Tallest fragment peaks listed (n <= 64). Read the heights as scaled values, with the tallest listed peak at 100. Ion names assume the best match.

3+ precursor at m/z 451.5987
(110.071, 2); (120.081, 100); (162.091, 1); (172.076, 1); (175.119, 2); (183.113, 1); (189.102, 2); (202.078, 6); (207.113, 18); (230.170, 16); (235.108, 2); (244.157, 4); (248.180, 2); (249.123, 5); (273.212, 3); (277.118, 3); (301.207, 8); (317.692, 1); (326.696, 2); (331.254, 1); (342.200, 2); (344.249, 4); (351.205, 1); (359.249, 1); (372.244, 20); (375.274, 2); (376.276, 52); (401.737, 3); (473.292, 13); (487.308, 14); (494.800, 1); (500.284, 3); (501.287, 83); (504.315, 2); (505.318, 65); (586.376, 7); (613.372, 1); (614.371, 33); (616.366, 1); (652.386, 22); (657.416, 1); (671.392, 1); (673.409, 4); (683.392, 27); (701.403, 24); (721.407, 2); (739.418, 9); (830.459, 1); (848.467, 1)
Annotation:
376.276 → y1
505.318 → y2
652.386 → y3
326.696 → y3 2+
739.418 → y4
301.207 → b1
372.244 → b2
501.287 → b3
614.371 → b4
701.403 → b5
848.467 → b6
359.249 → y1-NH3
487.308 → y2-H2O
244.157 → y2-H2O 2+
317.692 → y3-H2O 2+
721.407 → y4-H2O
683.392 → b5-H2O
830.459 → b6-H2O
273.212 → a1
344.249 → a2
473.292 → a3
586.376 → a4
673.409 → a5
207.113 → internal SF-CO
235.108 → internal SF
249.123 → internal FE-CO
277.118 → internal FE
120.081 → immonium F
230.170 → tag ion
Leading candidate: [TMT6plex]-AAELSFEK[TMT6plex]
Confidence in the match: 99%
Competing matches: none
Monoisotopic mass: 1351.7753 Da; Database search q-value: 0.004; Measured neutral mass: 1351.774 Da

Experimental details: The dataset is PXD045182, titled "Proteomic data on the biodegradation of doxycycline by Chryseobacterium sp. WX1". Biological source: Chryseobacterium sp. P567. Recorded for this sample: strain: WX1; material: cells; time: 24 h; medium: doxycycline degradation medium. The digest was prepared with trypsin. Fragmentation: HCD; instrument: Orbitrap Exploris 480.